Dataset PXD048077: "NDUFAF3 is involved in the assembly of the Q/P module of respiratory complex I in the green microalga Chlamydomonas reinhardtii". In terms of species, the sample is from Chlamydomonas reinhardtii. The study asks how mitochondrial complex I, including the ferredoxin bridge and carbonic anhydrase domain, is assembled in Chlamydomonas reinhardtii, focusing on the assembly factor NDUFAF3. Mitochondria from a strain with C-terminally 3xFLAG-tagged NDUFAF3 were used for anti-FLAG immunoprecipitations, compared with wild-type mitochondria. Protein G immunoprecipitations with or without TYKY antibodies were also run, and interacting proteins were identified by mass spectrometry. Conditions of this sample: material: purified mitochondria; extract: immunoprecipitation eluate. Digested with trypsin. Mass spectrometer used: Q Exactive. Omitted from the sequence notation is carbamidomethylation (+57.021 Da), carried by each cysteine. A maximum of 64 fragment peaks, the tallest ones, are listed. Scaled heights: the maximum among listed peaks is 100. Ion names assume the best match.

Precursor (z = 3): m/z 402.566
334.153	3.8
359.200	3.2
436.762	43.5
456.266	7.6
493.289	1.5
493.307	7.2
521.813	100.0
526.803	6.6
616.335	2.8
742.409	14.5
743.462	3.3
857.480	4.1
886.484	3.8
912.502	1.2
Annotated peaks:
359.200  y3 +SPR
436.762  y7 2+
493.307  y8 2+ +I
521.813  y9 2+ +G
742.409  y6-NH3
Proposed peptides:
#1 YGIIFRPSPR (confidence 90%)
Mods: none
Molecular formula: C57H88N16O13
Calculated mass: 1204.6717 Da
Share of listed intensity explained: 83%
Neutral mass: 1204.676 Da